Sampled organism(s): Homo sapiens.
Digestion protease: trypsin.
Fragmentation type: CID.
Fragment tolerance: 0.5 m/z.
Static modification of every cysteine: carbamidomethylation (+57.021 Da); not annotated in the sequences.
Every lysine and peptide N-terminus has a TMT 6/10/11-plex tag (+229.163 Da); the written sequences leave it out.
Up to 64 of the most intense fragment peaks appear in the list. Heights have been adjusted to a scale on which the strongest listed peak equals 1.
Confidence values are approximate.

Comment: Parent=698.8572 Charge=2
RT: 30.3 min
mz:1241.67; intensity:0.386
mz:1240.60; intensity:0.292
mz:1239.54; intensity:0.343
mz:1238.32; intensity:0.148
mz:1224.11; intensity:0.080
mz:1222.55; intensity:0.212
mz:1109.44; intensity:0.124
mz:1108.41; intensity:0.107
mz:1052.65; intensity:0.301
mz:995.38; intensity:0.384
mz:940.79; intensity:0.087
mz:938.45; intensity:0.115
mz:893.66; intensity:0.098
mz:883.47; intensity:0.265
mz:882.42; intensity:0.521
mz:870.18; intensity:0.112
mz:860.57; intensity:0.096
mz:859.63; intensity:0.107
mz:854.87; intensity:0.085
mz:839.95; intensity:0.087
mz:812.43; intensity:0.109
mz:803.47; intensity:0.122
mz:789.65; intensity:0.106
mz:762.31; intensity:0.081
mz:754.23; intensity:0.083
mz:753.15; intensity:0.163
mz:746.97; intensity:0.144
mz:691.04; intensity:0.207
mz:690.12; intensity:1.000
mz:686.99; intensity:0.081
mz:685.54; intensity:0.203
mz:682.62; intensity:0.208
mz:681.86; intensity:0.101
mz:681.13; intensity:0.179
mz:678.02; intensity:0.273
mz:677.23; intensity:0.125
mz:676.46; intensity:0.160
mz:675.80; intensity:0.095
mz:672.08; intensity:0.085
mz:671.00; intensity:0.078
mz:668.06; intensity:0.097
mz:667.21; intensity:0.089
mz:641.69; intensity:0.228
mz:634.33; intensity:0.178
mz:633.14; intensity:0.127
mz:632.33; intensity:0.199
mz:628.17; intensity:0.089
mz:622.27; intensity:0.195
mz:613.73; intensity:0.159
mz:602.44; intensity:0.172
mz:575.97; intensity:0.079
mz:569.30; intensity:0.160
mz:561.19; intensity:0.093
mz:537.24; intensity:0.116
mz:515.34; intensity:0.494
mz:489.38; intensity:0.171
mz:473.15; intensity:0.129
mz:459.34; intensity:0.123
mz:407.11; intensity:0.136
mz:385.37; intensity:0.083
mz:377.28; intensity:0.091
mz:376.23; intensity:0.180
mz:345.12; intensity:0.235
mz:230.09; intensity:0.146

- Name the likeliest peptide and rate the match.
  DNYMEILNR
ID confidence: confident

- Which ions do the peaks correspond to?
  515.34 y4, 938.45 y7, 1052.65 y8, 345.12 b1, 459.34 b2, 622.27 b3, 882.42 b5, 995.38 b6, 1108.41 b7, 1222.55 b8, 690.12 p-H2O²⁺, 883.47 b5 13C